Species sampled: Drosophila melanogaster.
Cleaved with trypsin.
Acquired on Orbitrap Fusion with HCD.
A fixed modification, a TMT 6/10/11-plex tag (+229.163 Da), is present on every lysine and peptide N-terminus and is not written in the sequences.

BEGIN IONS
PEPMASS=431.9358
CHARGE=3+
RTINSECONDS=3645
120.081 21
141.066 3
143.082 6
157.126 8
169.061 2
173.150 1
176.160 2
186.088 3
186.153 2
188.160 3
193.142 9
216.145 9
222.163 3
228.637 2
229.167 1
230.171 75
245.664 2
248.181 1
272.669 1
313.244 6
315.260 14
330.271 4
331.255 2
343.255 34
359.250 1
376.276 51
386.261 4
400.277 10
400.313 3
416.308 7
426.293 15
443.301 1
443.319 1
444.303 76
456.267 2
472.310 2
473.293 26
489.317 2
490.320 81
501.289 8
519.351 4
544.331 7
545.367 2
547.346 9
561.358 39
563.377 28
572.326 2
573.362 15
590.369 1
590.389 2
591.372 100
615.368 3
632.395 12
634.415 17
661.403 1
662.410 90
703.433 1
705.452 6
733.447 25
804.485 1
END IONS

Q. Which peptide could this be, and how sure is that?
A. LTFAAANK - 0.99

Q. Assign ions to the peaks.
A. 120.081: imm(F) | 143.082: AA internal | 186.088: AN internal | 230.171: whole tag | 245.664: y2^2 | 272.669: y3-NH3^2 | 315.260: a1 | 343.255: b1 | 359.250: y1-NH3 | 376.276: y1 | 416.308: a2 | 426.293: b2-H2O | 444.303: b2 | 472.310: y2-H2O | 473.293: y2-NH3 | 490.320: y2 | 544.331: y3-NH3 | 561.358: y3 | 563.377: a3 | 573.362: b3-H2O | 591.372: b3 | 615.368: y4-NH3 | 632.395: y4 | 634.415: a4 | 662.410: b4 | 703.433: y5 | 705.452: a5 | 733.447: b5 | 804.485: b6

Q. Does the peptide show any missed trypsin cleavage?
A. Zero.

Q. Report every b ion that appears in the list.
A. b1, b2, b3, b4, b5 and b6.